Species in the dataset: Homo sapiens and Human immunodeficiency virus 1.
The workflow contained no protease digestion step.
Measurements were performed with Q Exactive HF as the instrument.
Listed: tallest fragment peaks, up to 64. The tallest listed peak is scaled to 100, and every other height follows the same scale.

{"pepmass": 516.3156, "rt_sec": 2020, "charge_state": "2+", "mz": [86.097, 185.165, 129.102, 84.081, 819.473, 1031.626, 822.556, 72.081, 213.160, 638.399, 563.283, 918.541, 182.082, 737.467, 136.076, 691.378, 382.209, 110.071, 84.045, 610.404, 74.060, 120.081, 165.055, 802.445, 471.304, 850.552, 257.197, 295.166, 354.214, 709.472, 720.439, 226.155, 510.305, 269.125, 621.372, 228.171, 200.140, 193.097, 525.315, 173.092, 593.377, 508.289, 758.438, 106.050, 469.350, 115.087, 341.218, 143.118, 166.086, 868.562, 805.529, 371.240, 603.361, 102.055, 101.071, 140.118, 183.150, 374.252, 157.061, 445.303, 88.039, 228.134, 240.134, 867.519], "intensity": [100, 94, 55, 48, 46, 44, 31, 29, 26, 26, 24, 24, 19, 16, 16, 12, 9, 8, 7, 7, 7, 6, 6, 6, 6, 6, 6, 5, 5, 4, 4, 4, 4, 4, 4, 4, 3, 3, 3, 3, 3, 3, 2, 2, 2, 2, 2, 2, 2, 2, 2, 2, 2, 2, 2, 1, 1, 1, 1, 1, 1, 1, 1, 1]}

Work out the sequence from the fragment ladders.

Converting the precursor at m/z 516.3156 (2+) to neutral mass gives 1030.617 Da.

With water plus a proton (19.018) as the starting point, the y ladder from the C-terminus reads:
y1 182.082: +163.064 = Y
y2 295.166: +113.084 = L/I
y ion 563.283: +268.117 = a gap that fits H + M (order open)
y ion 691.378: +128.095 = K
y ion 819.473: +128.095 = K
y ion 918.541: +99.068 = V
Difference between MH+ and the last y ion: 113.08 = L/I

b ions in order from the N-terminus, measured from a proton (1.007):
b2 213.160: +212.153 = a gap that fits L/I + V (order open)
b4 469.350: +256.190 = a mass that would fit K + K
b ion 737.467: +268.117 = a gap that fits H + M (order open)
b ion 850.552: +113.085 = L/I
Subtracting water and the last b ion from MH+: 163.06 = Y

These steps get as far as LVKK[268.117 Da]LY, leaving the gaps open. L = Leu or Ile.

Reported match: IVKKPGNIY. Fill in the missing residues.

PGN weighs 268.117, for the gap of 268.117.
Peptide mass: 1030.618 Da (calculated).

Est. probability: 99%
Peak identities: imm L/I = 86.10, a(2) = 185.17, imm K-NH3 = 84.08, y(7) = 819.47, precursor = 1031.63, a(8) = 822.56, imm V = 72.08, b(2) = 213.16, y(5) = 563.28, y(8) = 918.54, y(1) = 182.08, b(7) = 737.47, imm Y = 136.08, y(6) = 691.38, internal PGNI = 382.21, y(7)-NH3 = 802.45, b(8) = 850.55, internal KK = 257.20, y(2) = 295.17, a(7) = 709.47, b(7)-NH3 = 720.44, internal KP = 226.16, internal PGN = 269.13, internal VK = 228.17, internal NI-CO = 200.14, b(4) = 469.35, internal NI = 228.13